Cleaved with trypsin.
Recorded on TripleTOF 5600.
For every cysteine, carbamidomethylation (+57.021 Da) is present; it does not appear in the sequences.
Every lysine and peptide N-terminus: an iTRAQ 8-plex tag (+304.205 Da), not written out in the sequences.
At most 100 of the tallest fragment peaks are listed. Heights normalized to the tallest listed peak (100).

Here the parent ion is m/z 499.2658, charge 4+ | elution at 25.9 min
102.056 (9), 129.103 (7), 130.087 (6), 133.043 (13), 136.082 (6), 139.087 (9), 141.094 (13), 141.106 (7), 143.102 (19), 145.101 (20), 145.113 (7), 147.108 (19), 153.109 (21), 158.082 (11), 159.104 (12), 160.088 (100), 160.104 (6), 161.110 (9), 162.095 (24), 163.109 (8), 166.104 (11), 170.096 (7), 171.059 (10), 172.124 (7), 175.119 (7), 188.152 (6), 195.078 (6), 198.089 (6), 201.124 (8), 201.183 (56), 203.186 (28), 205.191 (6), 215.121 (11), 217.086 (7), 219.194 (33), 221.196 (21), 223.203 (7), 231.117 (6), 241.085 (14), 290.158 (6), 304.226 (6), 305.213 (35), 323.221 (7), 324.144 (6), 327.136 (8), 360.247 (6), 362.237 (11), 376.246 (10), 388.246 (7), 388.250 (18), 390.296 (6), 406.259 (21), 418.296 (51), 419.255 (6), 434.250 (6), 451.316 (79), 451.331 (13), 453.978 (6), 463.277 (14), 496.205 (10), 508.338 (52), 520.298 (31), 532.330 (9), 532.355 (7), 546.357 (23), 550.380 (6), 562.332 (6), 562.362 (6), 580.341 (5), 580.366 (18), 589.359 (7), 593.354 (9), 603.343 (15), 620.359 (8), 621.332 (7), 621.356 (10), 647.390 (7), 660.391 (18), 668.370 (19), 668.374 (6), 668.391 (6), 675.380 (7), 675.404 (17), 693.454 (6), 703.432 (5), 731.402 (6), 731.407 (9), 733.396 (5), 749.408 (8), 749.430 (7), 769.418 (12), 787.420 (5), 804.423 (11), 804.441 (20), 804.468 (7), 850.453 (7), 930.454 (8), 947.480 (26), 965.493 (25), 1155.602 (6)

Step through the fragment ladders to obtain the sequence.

Neutral precursor mass: 1993.034 Da, from m/z 499.2658 at charge 4+.

y ladder, starting at 19.018 for water plus a proton, read from the C-terminus:
y1 451.316: +432.298 = K(+304.21)
y2 508.338: +57.022 = G
y3 668.370: +160.032 = C(+57.02)
y4 769.418: +101.048 = T
Whole peptide (MH+) minus the last y ion: 1224.62 = a gap that this step does not resolve

Stepping through the b ions from the N-terminus, beginning from a proton (1.007):
b1 406.259: +405.252 = T with the terminal +304.21
b2 463.277: +57.018 = G
b3 520.298: +57.021 = G
b4 621.356: +101.058 = T
b5 749.408: +128.052 = Q
b6 850.453: +101.045 = T
b7 965.493: +115.040 = D

Joining the ladders at b 965.493 and y 769.418: 260.14 = a gap, perhaps F + L/I, or L/I + M(+15.99)

So far the sequence reads TGGTQTD<gap 260.14>TCGK, with masses in place of the unread parts.

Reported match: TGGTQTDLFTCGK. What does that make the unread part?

Gap 260.14 -> LF (260.152)
Peptide mass: 1993.040 Da (calculated).

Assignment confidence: 99%
What each peak is:
- 133.043: C(cam) immonium
- 305.213: intact tag
- 406.259: b_1
- 451.316: y_1
- 463.277: b_2
- 508.338: y_2
- 520.298: b_3
- 593.354: a_4
- 603.343: b_4-H2O
- 621.356: b_4
- 668.370: y_3
- 731.402: b_5-H2O
- 749.408: b_5
- 769.418: y_4
- 850.453: b_6
- 947.480: b_7-H2O
- 965.493: b_7